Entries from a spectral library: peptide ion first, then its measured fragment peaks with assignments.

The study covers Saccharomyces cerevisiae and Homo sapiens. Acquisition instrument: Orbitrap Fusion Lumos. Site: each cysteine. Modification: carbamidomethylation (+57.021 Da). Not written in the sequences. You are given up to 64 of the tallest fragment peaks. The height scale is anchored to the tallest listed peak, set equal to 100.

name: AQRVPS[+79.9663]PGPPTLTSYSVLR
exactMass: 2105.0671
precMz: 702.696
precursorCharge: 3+
mz_values: [775.422, 1136.633, 825.448, 617.348, 455.274, 621.349, 724.400, 938.533, 873.400, 1039.581, 356.205, 388.215, 1118.623, 345.707, 637.369, 1233.687, 436.742, 427.279, 608.344, 1290.709, 175.119, 474.305, 747.427, 379.210, 565.310, 526.787, 278.151, 803.417, 535.793, 167.082, 568.822, 374.217, 694.384, 437.204, 905.009, 592.334, 200.103, 872.475, 359.705, 664.036, 296.161, 1130.613, 422.745, 664.704, 807.438, 706.364, 1129.612, 598.301, 793.435, 195.077, 485.730, 272.173, 1052.560, 564.809, 1070.576, 485.771, 1484.779, 387.273, 1272.696, 1021.574, 576.279, 173.129, 199.109, 409.246]
intensity_values: [100, 98, 74, 71, 45, 38, 37, 31, 25, 23, 20, 19, 17, 15, 15, 14, 14, 12, 11, 11, 11, 11, 9, 9, 8, 7, 6, 6, 6, 6, 6, 6, 5, 5, 5, 4, 4, 4, 4, 4, 4, 4, 3, 3, 3, 3, 3, 3, 3, 3, 3, 3, 3, 3, 3, 3, 3, 2, 2, 2, 2, 2, 2, 2]
ann: ["b8-H3PO4", "y10", "y7", "y11^2", "b4", "b6-H3PO4", "y6", "y8", "b8", "y9", "b3", "b8-H3PO4^2", "y10-H2O", null, "y5", "y11", "b9-H3PO4^2", "a4", "y11-H2O^2", "y12", "y1", "y4", null, null, null, null, "int(PPT-H2O)", null, "b11-H3PO4^2", null, "y10^2", null, "y13^2", "b8^2", "y17-H3PO4^2", "b12-H3PO4^2", "b2", "b9-H3PO4", "b7-H3PO4^2", null, "int(PPT)", null, null, null, "y7-H2O", null, null, null, null, null, "b9^2", null, null, null, "b11-H3PO4", null, null, "y3", "y12-H2O", "y9-H2O", null, null, "int(PT)", "int(PPTL)"]
Match confidence: 99%